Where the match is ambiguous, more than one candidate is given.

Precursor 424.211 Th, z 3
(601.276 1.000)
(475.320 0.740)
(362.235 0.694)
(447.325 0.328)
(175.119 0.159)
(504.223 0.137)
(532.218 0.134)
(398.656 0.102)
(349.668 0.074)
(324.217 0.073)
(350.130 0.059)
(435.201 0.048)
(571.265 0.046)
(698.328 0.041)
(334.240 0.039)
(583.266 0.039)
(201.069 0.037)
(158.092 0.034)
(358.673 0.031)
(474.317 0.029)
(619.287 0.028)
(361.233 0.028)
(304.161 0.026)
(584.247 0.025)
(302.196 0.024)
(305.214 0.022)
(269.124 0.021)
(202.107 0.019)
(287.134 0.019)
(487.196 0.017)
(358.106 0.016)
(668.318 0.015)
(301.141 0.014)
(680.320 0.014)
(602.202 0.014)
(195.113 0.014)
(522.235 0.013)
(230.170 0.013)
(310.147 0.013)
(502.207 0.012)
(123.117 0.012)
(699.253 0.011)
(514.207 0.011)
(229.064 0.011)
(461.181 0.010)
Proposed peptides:
* (+304.21)-GLPPS(+79.97)MER	secure, 99%
Modified residues: a TMTpro tag on the N-terminus and phosphorylation on S5 | Molecular formula: C45[13C]7H89N12[15N]2O18PS | Backbone bonds with an ion: 7 of 7 | Protein match: RNA-binding motif protein, X chromosome (RBMX, P38159) | Protein positions: 348-355 | Protein's organism: Homo sapiens | Neutral mass: 1269.611 Da | Order not fixed by the main ion series: none
Peaks accounted for: y1 (175.12), y2 (304.16), y3 (435.20), y4 (602.20), y5 (699.25), y5++ (350.13), y6++ (398.66), b1 (362.24), b2 (475.32), y1-NH3 (158.09), y2-NH3 (287.13), y4-H3PO4 (504.22), y5-H3PO4 (601.28), y5-H3PO4++ (301.14), y6-H3PO4 (698.33), y6-H3PO4++ (349.67), a1 (334.24), a2 (447.33), PP internal (195.11), tag ion (305.21)

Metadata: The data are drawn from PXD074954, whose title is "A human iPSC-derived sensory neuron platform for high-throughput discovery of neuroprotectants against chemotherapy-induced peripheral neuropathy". Sampled organism(s): Homo sapiens. The proteins underwent trypsin digestion. The fragmentation method was HCD, and the measurements were made on Orbitrap Ascend.